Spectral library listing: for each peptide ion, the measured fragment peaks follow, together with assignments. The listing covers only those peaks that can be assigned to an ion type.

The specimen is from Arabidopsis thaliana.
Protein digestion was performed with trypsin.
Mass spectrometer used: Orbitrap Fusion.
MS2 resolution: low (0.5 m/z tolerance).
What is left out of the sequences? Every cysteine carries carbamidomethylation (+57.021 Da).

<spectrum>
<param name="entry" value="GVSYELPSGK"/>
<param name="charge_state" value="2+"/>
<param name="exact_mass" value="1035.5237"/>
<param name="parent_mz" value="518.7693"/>
<mz>129.14 136.15 204.10 226.17 244.13 291.32 370.19 388.21 389.31 501.30 502.27 612.39 630.46 631.36 793.49 880.43 881.43</mz>
<y>67 14 9 8 9 8 8 100 22 36 8 13 51 15 23 53 34</y>
<label>"a2" "Y immonium" "y2" "b3-H2O" "b3" "y3" "y4-H2O" "y4" "y4 13C" "y5" "y5 13C" "y6-H2O" "y6" "y6 13C" "y7" "y8" "y8 13C"</label>
</spectrum>
How sure: 99%

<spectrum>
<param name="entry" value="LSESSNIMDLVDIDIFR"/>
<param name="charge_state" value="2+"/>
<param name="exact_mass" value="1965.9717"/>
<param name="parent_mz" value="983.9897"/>
<mz>312.14 313.13 330.07 418.19 435.36 550.36 663.43 778.42 877.50 990.70 1105.54 1236.59 1237.65</mz>
<y>26 26 44 29 45 26 46 31 70 38 50 100 75</y>
<label>"b3-H2O" "b3-NH3" "b3" "y3-NH3" "y3" "y4" "y5" "y6" "y7" "y8" "y9" "y10" "y10 13C"</label>
</spectrum>
How sure: 99%

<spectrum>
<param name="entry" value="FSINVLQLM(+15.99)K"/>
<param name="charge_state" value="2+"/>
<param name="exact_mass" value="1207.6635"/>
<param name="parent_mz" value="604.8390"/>
<mz>207.02 235.11 294.16 330.17 390.14 407.20 535.28 648.38 649.36 747.47 748.50 861.52 862.47 974.65 1061.60</mz>
<y>55 56 44 24 19 67 46 83 39 48 26 100 29 26 36</y>
<label>"a2" "b2" "y2" "b3-H2O" "y3-NH3" "y3" "y4" "y5" "y5 13C" "y6" "y6 13C" "y7" "y7 13C" "y8" "y9"</label>
</spectrum>
How sure: 99%